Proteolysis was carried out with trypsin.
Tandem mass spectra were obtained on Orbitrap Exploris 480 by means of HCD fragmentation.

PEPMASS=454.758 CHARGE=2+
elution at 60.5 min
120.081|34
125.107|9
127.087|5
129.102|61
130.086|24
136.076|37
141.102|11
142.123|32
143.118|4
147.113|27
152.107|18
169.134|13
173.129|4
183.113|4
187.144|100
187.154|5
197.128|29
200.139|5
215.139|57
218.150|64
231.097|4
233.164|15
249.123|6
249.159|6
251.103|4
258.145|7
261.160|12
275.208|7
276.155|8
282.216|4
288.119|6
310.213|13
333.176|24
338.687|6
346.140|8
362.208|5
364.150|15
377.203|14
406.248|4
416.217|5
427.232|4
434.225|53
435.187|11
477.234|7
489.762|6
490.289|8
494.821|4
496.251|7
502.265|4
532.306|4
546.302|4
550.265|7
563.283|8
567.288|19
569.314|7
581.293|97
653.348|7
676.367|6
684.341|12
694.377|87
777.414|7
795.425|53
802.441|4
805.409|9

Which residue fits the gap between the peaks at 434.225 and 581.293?
The peaks are 147.068 apart, matching phenylalanine (F) with residue mass 147.068.

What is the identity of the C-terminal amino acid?
Residue: lysine (K).

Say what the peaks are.
120.081 -> immonium F, 129.102 -> y1-H2O, 130.086 -> y1-NH3, 147.113 -> y1, 187.144 -> a2, 197.128 -> b2-H2O, 200.139 -> y2-H2O, 215.139 -> b2, 218.150 -> y2, 233.164 -> int(IF-CO), 249.123 -> int(FT), 261.160 -> int(IF), 288.119 -> int(TDA), 310.213 -> b3-H2O, 333.176 -> y3, 338.687 -> y6-H2O++, 346.140 -> int(FTD-H2O), 362.208 -> int(TIF), 364.150 -> int(FTD), 416.217 -> y4-H2O, 434.225 -> y4, 435.187 -> int(FTDA), 477.234 -> int(IFTD), 563.283 -> y5-H2O, 581.293 -> y5, 676.367 -> y6-H2O, 694.377 -> y6, 777.414 -> y7-H2O, 795.425 -> y7

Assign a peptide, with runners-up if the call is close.
LTIFTDAK
Estimated probability: 99%

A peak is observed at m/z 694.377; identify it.
m/z 694.377 corresponds to y6, i.e. the last 6 residues (IFTDAK), charge 1+.